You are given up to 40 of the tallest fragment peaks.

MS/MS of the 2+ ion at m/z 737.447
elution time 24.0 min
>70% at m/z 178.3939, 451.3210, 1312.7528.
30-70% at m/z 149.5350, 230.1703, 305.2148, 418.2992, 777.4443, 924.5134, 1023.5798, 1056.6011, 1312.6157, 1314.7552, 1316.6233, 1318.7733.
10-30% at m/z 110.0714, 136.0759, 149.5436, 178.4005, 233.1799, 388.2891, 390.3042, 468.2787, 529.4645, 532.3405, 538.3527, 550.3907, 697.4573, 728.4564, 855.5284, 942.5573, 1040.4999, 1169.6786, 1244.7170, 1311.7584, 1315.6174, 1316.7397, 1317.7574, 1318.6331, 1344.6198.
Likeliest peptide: [TMTpro]-INSGTFVK[TMTpro]
Reliability: 99%
Monoisotopic mass: 1472.8848 Da; Bonds covered: 6 of 7
Fragment matches: 451.32 y1, 550.39 y2, 697.46 y3, 855.53 y5, 942.56 y6, 1056.60 y7, 418.30 b1, 532.34 b2, 777.44 b5, 924.51 b6, 1023.58 b7, 390.30 a1, 305.21 intact tag

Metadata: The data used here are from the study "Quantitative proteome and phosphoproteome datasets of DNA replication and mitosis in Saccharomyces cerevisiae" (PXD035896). The sample is from Saccharomyces cerevisiae. Experimental condition: strain: W303; material: cells; genotype: wild type; medium: YEPD (yeast extract, peptone, glucose); method: TMT isobaric labelling. Enzyme used for proteolysis: trypsin. Frag. method: HCD.